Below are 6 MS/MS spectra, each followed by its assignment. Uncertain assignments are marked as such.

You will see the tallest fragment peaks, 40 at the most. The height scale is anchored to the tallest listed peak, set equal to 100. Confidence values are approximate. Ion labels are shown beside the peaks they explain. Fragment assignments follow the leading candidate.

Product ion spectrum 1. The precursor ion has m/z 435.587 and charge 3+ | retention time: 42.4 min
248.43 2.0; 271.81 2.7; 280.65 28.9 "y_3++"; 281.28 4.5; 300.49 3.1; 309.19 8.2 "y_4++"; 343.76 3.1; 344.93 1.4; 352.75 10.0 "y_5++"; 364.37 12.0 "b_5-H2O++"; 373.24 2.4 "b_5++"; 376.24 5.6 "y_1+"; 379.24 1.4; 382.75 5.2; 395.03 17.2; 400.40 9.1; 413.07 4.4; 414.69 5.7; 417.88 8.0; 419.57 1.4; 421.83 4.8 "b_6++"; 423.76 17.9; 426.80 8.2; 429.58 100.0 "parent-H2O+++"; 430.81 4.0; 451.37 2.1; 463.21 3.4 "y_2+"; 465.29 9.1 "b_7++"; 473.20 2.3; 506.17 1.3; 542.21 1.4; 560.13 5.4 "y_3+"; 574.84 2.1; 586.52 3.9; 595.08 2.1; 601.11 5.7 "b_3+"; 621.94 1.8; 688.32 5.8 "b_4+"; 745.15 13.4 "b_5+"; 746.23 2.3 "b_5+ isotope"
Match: (+229.16)-EIESGPSK(+229.16)
How sure: favoured
Alternative assignments: none found

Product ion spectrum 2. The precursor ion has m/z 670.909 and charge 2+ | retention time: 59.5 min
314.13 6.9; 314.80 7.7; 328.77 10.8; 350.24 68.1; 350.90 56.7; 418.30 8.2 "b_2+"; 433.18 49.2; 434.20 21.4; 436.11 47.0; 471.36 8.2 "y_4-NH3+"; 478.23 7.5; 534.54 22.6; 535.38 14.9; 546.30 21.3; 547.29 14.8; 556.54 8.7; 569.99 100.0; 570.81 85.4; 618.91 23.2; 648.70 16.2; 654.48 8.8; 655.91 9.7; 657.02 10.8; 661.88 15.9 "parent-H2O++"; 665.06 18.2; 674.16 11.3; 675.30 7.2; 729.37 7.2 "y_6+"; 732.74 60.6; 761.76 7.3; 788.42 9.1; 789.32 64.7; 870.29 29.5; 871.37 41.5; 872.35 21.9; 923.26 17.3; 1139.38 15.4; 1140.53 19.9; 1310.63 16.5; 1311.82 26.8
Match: (+229.16)-STPPLQLLSR
How sure: outside chance
Alternative assignments: (+229.16)-HSVIQNGK(+229.16) (outside chance)
More than one peptide fits the precursor and some of the fragments.

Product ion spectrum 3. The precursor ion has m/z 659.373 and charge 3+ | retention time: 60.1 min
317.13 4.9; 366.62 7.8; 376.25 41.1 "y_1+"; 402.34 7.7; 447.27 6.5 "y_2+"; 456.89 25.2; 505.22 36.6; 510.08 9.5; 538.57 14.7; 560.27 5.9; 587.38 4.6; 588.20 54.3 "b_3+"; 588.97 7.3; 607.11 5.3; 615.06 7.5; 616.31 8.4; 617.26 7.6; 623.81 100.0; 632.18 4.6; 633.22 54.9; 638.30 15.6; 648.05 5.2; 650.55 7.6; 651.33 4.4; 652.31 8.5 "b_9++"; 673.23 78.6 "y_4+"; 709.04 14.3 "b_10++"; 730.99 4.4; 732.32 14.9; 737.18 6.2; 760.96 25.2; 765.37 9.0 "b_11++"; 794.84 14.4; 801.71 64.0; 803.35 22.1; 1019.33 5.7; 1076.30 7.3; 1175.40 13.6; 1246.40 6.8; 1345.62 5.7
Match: (+229.16)-EQTFLSHC(+57.02)ALLAK(+229.16)
How sure: uncertain
Alternative assignments: none found

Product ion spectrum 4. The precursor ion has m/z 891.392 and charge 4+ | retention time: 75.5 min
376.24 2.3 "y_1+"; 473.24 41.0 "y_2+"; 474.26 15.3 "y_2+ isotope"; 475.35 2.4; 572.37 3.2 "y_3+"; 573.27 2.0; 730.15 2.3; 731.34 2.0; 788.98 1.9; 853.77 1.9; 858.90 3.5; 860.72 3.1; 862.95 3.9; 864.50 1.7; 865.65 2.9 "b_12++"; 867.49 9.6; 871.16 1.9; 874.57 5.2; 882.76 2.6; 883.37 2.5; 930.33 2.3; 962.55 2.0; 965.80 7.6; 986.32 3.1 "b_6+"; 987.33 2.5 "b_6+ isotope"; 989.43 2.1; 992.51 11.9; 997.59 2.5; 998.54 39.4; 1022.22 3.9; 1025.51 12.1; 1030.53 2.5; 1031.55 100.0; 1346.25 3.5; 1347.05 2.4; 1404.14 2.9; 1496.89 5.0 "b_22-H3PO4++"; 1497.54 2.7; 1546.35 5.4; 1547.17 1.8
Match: (+229.16)-EELEQQT(+79.97)DGDC(+57.02)DEEDDDK(+229.16)DGEVPK(+229.16)
How sure: probable
Alternative assignments: none found
Modified residues: a TMT 6/10/11-plex tag on the N-terminus, phosphorylation on T7, carbamidomethylation on C11, a TMT 6/10/11-plex tag on K18 and a TMT 6/10/11-plex tag on K24
Bonds covered: 5 of 23

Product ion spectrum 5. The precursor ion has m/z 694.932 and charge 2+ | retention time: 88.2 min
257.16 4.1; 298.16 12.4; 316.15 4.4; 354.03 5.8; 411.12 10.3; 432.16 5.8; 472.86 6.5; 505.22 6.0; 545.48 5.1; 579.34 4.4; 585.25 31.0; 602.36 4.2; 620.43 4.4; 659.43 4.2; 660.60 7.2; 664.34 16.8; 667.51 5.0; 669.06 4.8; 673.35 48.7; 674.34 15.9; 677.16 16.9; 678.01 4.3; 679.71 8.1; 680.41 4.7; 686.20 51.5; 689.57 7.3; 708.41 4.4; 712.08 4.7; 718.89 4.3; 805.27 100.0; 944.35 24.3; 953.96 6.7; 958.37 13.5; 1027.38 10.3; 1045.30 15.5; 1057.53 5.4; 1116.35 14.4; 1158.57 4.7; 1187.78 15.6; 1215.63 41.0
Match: unassigned

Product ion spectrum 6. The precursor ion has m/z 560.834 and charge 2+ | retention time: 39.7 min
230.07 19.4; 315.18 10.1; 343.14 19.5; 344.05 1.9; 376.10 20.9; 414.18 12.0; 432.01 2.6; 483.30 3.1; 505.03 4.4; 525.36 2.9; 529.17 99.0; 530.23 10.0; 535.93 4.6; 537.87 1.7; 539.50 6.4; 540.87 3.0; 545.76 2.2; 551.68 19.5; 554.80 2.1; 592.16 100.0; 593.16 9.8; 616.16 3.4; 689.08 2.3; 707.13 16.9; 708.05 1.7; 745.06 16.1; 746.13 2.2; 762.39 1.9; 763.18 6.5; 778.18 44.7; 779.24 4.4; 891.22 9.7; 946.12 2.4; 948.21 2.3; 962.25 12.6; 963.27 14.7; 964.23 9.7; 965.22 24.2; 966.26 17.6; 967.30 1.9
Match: unassigned

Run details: Origin (species): Mus musculus. Cleaved with trypsin. Fragmentation method: CID. Expect fragment mass errors of up to 0.5 m/z.